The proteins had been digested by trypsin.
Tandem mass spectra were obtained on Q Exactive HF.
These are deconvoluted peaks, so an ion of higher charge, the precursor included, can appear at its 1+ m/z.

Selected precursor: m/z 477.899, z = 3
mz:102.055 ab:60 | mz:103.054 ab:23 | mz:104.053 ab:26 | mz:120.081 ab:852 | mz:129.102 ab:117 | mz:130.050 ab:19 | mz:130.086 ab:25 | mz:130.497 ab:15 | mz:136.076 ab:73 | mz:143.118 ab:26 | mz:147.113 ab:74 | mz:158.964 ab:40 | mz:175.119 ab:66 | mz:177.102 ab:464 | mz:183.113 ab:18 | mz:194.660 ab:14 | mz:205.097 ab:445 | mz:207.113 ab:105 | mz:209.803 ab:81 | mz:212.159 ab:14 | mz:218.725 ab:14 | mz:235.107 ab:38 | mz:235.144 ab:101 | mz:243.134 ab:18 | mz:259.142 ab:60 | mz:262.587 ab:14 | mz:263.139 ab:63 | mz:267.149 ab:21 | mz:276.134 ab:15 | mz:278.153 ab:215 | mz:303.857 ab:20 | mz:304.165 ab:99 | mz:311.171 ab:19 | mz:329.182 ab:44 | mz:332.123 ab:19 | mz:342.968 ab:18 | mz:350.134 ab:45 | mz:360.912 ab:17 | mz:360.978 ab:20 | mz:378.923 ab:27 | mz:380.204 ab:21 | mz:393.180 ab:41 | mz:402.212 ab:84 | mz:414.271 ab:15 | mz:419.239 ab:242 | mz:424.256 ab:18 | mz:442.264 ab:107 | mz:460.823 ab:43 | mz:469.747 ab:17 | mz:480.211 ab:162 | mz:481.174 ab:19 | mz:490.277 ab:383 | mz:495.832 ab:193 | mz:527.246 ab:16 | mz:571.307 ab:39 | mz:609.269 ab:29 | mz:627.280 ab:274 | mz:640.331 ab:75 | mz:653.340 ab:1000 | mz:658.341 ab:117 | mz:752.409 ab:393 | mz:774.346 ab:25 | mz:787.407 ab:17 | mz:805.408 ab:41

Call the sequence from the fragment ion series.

Precursor record: m/z 477.899 | charge 3+ | neutral mass 1430.675 Da.

For the y series, read from the C-terminus and start from water plus a proton (19.018):
y1 147.113: +128.095 = K
y2 278.153: +131.040 = M
y3 393.180: +115.027 = D
y4 480.211: +87.031 = S
y5 627.280: +147.069 = F
y6 774.346: +147.066 = F
Delta mass, final y ion to intact peptide (MH+): 657.34 = residues left unassigned

The b ladder begins at 1.007 (a proton) and is read from the N-terminus:
b 329.182: +328.175 = residues left unassigned
b 442.264: +113.082 = L/I
b 571.307: +129.043 = E
b 658.341: +87.034 = S
b 805.408: +147.067 = F

Reading, N- to C-terminus: <gap 328.175>LESFFSDMK (unresolved stretches are given as masses). L stands for leucine or isoleucine, which have the same mass.

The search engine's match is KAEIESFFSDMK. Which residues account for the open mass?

328.175 Da is KAE, whose residues add up to 328.175.
Peptide mass: 1430.675 Da (calculated).

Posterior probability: 99%
Ion assignments:
y1	147.113
y2	278.153
y3	393.180
y4	480.211
y5	627.280
y6	774.346
b3	329.182
b4	442.264
b5	571.307
b6	658.341
b7	805.408
y1-H2O	129.102
y1-NH3	130.086
y5-H2O	609.269
b2-NH3	183.113
b3-H2O	311.171
b4-H2O	424.256
b6-H2O	640.331
a4	414.271
int(FSD-H2O)	332.123
int(FSD)	350.134
int(FSDM)	481.174
Imm-E	102.055
Imm-M	104.053
Imm-F	120.081